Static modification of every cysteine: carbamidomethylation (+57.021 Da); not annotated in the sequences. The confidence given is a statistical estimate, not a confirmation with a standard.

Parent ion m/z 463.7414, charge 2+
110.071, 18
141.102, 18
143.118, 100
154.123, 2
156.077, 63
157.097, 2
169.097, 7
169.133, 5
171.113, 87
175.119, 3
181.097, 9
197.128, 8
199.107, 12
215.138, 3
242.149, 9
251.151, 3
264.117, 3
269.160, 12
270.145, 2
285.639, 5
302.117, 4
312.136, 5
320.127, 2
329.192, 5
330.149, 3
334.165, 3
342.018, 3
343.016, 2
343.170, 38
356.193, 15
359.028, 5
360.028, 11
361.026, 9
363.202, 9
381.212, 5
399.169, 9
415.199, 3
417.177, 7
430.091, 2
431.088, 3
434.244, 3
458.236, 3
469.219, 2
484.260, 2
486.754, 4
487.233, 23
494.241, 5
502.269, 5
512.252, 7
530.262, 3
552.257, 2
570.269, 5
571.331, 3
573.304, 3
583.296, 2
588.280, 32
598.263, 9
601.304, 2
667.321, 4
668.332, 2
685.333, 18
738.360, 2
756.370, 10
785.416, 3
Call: AVAPTMSLH
Probability: 99%
PTMs: none
Precursor error: -1.0 ppm
Matched intensity: 78%
Protein's organism: Homo sapiens
Measured neutral mass: 925.468 Da
What each peak is:
110.071, 18 <immonium H>
141.102, 18 <int AP-28>
143.118, 100 <a2>
154.123, 2 <unassigned>
156.077, 63 <y1>
157.097, 2 <unassigned>
169.097, 7 <int AP>
169.133, 5 <unassigned>
171.113, 87 <b2>
175.119, 3 <unassigned>
181.097, 9 <int PT-18>
197.128, 8 <unassigned>
199.107, 12 <int PT>
215.138, 3 <unassigned>
242.149, 9 <b3>
251.151, 3 <y2-18>
264.117, 3 <unassigned>
269.160, 12 <y2>
270.145, 2 <int APT>
285.639, 5 <y5-18^2+>
302.117, 4 <int TMS-18>
312.136, 5 <int PTM-18>
320.127, 2 <int TMS>
329.192, 5 <unassigned>
330.149, 3 <int PTM>
334.165, 3 <y6-18^2+>
342.018, 3 <unassigned>
343.016, 2 <unassigned>
343.170, 38 <y6^2+>
356.193, 15 <y3>
359.028, 5 <unassigned>
360.028, 11 <unassigned>
361.026, 9 <unassigned>
363.202, 9 <unassigned>
381.212, 5 <unassigned>
399.169, 9 <unassigned>
415.199, 3 <unassigned>
417.177, 7 <int PTMS>
430.091, 2 <unassigned>
431.088, 3 <unassigned>
434.244, 3 <unassigned>
458.236, 3 <unassigned>
469.219, 2 <y4-18>
484.260, 2 <unassigned>
486.754, 4 <unassigned>
487.233, 23 <y4>
494.241, 5 <unassigned>
502.269, 5 <unassigned>
512.252, 7 <unassigned>
530.262, 3 <int PTMSL>
552.257, 2 <unassigned>
570.269, 5 <y5-18>
571.331, 3 <unassigned>
573.304, 3 <unassigned>
583.296, 2 <unassigned>
588.280, 32 <y5>
598.263, 9 <unassigned>
601.304, 2 <unassigned>
667.321, 4 <y6-18>
668.332, 2 <unassigned>
685.333, 18 <y6>
738.360, 2 <y7-18>
756.370, 10 <y7>
785.416, 3 <unassigned>

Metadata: The specimen is from Homo sapiens. Note that fragmentation was by HCD.